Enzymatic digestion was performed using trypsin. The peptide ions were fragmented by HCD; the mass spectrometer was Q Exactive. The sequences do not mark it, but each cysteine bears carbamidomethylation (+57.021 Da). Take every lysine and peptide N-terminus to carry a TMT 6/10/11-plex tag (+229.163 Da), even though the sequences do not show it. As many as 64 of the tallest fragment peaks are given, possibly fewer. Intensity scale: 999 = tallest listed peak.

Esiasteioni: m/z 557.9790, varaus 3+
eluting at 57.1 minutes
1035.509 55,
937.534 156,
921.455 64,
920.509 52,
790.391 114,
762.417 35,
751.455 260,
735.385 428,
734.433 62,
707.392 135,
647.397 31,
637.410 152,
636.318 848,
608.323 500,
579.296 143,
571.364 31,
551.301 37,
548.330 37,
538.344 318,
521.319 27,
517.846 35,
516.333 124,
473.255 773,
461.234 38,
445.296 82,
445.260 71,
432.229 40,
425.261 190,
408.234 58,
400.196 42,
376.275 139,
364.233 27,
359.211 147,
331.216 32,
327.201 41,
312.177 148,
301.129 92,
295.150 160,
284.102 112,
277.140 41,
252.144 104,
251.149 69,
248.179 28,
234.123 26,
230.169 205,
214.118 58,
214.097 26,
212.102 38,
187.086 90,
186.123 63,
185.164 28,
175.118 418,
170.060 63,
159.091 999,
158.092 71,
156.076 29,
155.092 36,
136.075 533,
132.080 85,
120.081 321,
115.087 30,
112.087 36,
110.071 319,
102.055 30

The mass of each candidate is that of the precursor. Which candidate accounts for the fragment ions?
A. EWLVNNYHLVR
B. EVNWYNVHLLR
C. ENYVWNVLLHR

Answer: C
Looking at matched b and y ions, we get 2 for A, 8 for B and 13 for C.

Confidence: very high, 99%
Interpreted peaks:
* 102.06 = imm(E)
* 110.07 = imm(H)
* 112.09 = imm(R-NH3)
* 136.08 = imm(Y)
* 158.09 = y1-NH3+
* 159.09 = imm(W)
* 175.12 = y1+
* 186.12 = int NV-CO
* 214.12 = int NV
* 230.17 = tag ion
* 251.15 = int LH
* 295.15 = y2-NH3+
* 301.13 = int WN
* 312.18 = y2+
* 327.20 = int NVL
* 331.22 = a1+
* 359.21 = b1+
* 364.23 = int LLH
* 400.20 = int VWN
* 408.23 = y3-NH3+
* 425.26 = y3+
* 445.26 = a2+
* 473.26 = b2+
* 521.32 = y4-NH3+
* 538.34 = y4+
* 608.32 = a3+
* 636.32 = b3+
* 637.41 = y5+
* 707.39 = a4+
* 734.43 = y6-NH3+
* 735.39 = b4+
* 751.46 = y6+
* 920.51 = y7-NH3+
* 921.46 = b5+
* 937.53 = y7+
* 1035.51 = b6+